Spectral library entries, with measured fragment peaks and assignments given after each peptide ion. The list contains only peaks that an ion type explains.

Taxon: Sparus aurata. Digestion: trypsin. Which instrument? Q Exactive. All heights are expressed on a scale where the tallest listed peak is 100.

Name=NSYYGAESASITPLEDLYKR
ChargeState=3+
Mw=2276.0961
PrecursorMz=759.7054
(174.087, 11) a2
(202.081, 14) b2
(254.149, 21) int ASI-H2O
(272.160, 9) int ASI
(292.128, 7) int YGA
(347.134, 14) b3-H2O
(365.144, 26) b3
(517.287, 12) y8^2+
(579.363, 10) y4
(694.385, 11) y5
(936.518, 7) y7
(1033.562, 100) y8
(1134.611, 43) y9
(1247.700, 13) y10
(1334.726, 23) y11
(1492.806, 8) y13
(1493.798, 9) y13 isotope
Conf.: very high, 99%